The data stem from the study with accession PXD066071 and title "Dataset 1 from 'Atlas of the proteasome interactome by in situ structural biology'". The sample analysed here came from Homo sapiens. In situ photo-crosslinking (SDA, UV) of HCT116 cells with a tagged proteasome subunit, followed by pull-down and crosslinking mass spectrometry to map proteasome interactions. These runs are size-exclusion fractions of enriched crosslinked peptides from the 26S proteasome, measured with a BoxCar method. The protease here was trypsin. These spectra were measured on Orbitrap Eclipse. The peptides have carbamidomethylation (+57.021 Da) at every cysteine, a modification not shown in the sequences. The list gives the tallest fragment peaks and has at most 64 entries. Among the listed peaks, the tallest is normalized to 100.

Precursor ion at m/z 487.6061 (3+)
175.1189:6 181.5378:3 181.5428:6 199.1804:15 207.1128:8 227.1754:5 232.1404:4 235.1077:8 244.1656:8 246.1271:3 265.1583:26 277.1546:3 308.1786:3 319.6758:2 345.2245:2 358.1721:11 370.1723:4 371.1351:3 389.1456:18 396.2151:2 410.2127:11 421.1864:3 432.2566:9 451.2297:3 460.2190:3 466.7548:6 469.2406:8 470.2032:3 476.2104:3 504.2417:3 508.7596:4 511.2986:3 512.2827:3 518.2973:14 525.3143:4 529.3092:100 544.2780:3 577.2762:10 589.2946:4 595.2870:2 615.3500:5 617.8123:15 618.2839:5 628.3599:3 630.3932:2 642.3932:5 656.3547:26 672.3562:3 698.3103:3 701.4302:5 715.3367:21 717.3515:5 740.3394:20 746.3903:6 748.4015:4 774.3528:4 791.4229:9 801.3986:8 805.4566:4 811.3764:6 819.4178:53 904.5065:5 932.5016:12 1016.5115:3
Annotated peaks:
y1 175.1189
y5^2 265.1583
internal-YI 277.1546
b6-18^2 319.6758
y3 345.2245
b7^2 410.2127
y4 432.2566
b8^2 466.7548
y5-18 511.2986
y5-17 512.2827
b5 525.3143
y5 529.3092
a6 628.3599
y6 642.3932
b6 656.3547
a7 791.4229
y7 805.4566
b7 819.4178
a8 904.5065
b8 932.5016
Proposed sequence: GRPITMYIPSGIR (very high, 99%)
Monoisotopic mass: 1459.7970 Da
Error: -0.3 ppm
Matched intensity: 52%
Cleavages seen: 7 of 12
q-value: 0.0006
From protein: Echinoderm microtubule-associated protein-like 3 (EML3, Q32P44)
Residues: 222-234
Neutral mass: 1459.796 Da